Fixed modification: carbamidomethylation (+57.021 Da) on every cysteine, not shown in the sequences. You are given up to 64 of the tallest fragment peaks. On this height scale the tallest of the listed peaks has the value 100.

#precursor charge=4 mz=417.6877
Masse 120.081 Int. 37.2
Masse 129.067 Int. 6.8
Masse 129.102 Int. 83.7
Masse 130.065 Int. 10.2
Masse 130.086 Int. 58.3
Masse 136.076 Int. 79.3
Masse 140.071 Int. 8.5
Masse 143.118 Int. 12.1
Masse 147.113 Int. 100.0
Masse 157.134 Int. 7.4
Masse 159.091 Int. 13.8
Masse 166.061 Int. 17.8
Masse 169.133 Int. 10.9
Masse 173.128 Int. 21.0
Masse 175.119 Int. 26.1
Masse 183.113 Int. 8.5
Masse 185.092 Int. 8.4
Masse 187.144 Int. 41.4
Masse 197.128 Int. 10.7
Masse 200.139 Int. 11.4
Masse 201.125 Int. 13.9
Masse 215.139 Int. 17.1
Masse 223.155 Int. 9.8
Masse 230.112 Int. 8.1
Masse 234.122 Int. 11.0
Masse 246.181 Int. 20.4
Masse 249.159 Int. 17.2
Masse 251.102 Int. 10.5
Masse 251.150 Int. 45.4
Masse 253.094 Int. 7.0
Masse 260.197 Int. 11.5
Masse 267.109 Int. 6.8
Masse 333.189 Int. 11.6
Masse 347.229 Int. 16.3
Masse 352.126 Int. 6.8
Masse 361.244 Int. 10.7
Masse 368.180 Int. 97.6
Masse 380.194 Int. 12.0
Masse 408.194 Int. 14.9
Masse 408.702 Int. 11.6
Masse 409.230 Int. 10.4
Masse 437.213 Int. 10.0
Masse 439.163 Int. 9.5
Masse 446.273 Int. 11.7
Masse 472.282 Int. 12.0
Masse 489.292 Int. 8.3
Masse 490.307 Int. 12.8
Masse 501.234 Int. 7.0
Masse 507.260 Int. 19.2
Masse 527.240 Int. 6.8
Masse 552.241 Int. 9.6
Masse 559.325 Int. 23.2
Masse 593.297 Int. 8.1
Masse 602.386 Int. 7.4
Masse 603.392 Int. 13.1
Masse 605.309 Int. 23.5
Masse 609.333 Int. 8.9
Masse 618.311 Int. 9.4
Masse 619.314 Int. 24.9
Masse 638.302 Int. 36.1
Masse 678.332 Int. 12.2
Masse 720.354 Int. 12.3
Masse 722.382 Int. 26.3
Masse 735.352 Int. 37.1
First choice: LHEGDDWHDTDTVK
P(correct): 99%
Runners-up: none in contention
Chemical formula: C71H102N20O27
Precursor mass error: -0.4 ppm
Cleavages seen: 10 of 13
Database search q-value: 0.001
Annotation: 129.102 y1-H2O; 130.086 y1-NH3; 147.113 y1; 159.091 immonium W; 223.155 a2; 246.181 y2; 251.150 b2; 347.229 y3; 380.194 b3; 408.194 y7++; 437.213 b4; 501.234 y8++; 552.241 b5; 678.332 y6

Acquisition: enzyme=trypsin. Fragment spectra were generated by HCD and measured on Q Exactive HF.